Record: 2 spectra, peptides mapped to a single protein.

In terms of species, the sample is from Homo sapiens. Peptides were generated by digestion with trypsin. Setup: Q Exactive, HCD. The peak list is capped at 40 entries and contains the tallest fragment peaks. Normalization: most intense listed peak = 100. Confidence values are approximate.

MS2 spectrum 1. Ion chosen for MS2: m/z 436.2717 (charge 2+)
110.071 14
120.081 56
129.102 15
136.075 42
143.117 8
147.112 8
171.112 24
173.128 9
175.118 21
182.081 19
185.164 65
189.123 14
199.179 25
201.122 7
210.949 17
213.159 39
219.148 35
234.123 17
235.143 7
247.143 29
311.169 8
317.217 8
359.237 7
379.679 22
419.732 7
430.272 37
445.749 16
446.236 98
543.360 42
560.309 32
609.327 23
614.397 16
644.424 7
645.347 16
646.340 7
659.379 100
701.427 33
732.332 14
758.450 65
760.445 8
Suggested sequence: LGSALALAR 0.99
Peaks accounted for:
a2	143.12
b2	171.11
y1	175.12
b4-H2O	311.17
y3	359.24
y4	430.27
y5	543.36
y6	614.40
y7	701.43
y8	758.45

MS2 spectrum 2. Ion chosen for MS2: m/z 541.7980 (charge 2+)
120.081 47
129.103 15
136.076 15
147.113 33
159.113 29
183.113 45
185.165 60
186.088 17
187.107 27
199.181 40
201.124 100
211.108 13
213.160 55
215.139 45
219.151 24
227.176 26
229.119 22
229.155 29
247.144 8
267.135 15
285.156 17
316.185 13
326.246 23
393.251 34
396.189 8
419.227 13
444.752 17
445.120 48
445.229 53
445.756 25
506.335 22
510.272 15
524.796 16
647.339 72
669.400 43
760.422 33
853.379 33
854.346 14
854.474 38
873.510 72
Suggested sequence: EVGQYIFVK 0.99
Peaks accounted for:
imm(F)	120.08
y1-H2O	129.10
imm(Y)	136.08
y1	147.11
a2	201.12
b2-H2O	211.11
b2	229.12
y2-NH3	229.16
int VGQ	285.16
y3	393.25
b4-H2O	396.19
y7-NH3++	419.23
y4	506.34
y5	669.40
y7	854.47

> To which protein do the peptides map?
NADPH oxidase 2 (CYBB, P04839).

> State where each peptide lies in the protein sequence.
LGSALALAR (46-54), EVGQYIFVK (320-328).

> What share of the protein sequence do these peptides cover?
They cover 3% of the protein, 18 of its 570 residues.